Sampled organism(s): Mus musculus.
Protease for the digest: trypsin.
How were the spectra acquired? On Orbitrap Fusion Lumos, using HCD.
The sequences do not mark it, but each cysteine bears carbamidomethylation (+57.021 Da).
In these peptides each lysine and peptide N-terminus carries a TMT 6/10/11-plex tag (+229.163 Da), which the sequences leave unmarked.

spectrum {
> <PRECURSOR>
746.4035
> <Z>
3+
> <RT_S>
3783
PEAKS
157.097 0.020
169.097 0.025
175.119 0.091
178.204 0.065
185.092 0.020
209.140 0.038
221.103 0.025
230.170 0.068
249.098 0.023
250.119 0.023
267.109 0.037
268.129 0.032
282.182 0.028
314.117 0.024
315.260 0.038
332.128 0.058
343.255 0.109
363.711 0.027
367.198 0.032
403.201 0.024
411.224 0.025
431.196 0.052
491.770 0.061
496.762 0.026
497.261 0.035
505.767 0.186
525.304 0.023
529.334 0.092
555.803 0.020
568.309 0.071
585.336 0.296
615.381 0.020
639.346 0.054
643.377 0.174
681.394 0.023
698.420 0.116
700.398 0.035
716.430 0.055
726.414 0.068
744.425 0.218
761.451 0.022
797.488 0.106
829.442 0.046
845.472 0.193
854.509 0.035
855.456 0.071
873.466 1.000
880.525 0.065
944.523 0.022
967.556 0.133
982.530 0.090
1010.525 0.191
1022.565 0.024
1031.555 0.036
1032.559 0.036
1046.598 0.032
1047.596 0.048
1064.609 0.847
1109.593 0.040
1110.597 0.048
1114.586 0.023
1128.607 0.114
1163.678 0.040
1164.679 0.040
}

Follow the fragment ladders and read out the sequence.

Precursor m/z = 746.4035, charge = 3+, neutral mass = 2236.189 Da.

y-ion ladder, read starting at the C-terminus, from H2O plus a proton (19.018):
y1 175.119: +156.101 = R
y 585.336: +410.217 = an unresolved gap
y 698.420: +113.084 = L/I
y 797.488: +99.068 = V
y 944.523: +147.035 = M(+15.99)
y 1031.555: +87.032 = S
y 1128.607: +97.052 = P
Going from the last y ion to the whole peptide (MH+): 1108.59 = an unresolved gap

In the b series, reading runs from the N-terminus and begins at a proton (1.007):
b1 343.255: +342.248 = L/I with the terminal +229.16
b2 529.334: +186.079 = W
b3 643.377: +114.043 = N
b4 744.425: +101.048 = T
b5 873.466: +129.041 = E
b6 1010.525: +137.059 = H
b7 1109.593: +99.068 = V

From these steps alone: LWNTEHVPSM(ox)VL{410.217}R. Leu and Ile weigh the same, so both are written L.

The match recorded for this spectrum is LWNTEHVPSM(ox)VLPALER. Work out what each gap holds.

- PALE: calculated 410.217, observed 410.217
Peptide mass: 2236.188 Da (calculated).

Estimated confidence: near certain
Annotated peaks: 873.47 -> b5 | 1064.61 -> y10-CH4SO | 585.34 -> y5 | 744.43 -> b4 | 845.47 -> a5 | 1010.53 -> b6 | 505.77 -> b6^2 | 643.38 -> b3 | 967.56 -> y9-CH4SO | 698.42 -> y6 | 1128.61 -> y10 | 343.26 -> b1 | 797.49 -> y7 | 529.33 -> b2 | 175.12 -> y1 | 982.53 -> a6 | 855.46 -> b5-H2O | 568.31 -> y5-NH3 | 726.41 -> b4-H2O | 230.17 -> intact tag | 880.53 -> y8-CH4SO | 332.13 -> int PSM(ox) | 716.43 -> a4 | 431.20 -> int VPSM(ox) | 1110.60 -> y10-H2O | 1164.68 -> y11-CH4SO M+1 | 1163.68 -> y11-CH4SO | 1109.59 -> b7 | 315.26 -> a1 | 267.11 -> int EH | 1032.56 -> y9 M+1 | 1031.56 -> y9 | 282.18 -> int LPA | 496.76 -> b6-H2O^2 | 411.22 -> int PALE | 169.10 -> int PA | 314.12 -> int PSM(ox)-H2O | 249.10 -> int EH-H2O | 681.39 -> y6-NH3 | 944.52 -> y8 | 555.80 -> y10-H2O^2 | 185.09 -> int PS | 157.10 -> int PS-CO | 615.38 -> a3